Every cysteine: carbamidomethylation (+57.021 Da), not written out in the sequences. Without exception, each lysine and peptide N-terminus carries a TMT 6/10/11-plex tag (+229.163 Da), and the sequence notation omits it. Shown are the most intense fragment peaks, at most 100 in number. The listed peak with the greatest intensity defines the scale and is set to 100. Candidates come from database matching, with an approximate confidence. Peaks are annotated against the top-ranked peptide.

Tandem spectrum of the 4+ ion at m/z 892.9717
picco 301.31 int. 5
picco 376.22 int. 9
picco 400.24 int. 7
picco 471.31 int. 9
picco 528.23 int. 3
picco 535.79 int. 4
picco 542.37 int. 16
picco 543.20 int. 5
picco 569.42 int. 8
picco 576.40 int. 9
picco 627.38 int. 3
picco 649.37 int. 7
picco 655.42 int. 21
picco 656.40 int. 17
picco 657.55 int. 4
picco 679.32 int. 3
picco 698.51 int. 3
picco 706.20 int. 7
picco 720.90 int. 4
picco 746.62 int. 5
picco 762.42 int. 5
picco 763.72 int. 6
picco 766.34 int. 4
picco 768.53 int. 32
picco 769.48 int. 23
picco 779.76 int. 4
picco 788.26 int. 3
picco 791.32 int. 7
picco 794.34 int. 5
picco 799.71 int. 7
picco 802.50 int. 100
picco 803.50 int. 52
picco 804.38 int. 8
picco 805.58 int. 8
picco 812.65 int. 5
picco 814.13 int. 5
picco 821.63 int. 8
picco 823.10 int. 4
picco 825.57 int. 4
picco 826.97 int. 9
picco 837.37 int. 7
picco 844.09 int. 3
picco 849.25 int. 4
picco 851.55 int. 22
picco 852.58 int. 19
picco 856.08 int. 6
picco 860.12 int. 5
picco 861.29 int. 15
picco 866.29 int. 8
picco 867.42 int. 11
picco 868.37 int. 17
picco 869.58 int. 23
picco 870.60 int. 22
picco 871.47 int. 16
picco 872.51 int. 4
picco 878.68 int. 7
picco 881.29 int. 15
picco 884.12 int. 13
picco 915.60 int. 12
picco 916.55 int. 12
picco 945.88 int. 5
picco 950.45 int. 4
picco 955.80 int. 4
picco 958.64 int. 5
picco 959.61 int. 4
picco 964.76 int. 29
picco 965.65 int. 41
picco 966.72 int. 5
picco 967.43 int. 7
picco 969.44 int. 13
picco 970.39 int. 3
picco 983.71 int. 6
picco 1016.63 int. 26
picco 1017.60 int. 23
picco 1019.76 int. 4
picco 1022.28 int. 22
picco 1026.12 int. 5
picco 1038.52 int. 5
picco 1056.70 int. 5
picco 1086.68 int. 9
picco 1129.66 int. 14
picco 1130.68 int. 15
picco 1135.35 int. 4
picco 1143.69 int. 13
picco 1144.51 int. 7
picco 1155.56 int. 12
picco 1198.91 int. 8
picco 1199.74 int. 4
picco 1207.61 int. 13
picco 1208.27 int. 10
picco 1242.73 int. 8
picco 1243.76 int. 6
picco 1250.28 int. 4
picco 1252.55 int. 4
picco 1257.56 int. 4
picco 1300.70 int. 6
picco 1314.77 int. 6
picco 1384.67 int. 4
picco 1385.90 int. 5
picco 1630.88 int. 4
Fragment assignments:
| m/z | ion |
|---|---|
| 569.42 | b3 |
| 826.97 | y13^2 |
| 969.44 | b7 |
| 970.39 | b7 M+1 |
| 1022.28 | y16^2 |
| 1038.52 | b8-H2O |
| 1056.70 | b8 |
| 1086.68 | y17^2 |
| 1143.69 | y18^2 |
| 1155.56 | b9 |
| 1207.61 | y19^2 |
| 1250.28 | b20^2 |
| 1300.70 | y21^2 |
Putative peptide: QPNEN[+0.9840]GVSVQNENFEEIINLPIGSKPSR
Conf.: medium, 65%
Observed mass: 3567.858 Da

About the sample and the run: The sample was taken from Homo sapiens. Experimental condition: fraction: 2. Cleaved with trypsin. Acquired on Orbitrap Fusion Lumos with CID. Fragment m/z values are accurate only to about 0.5.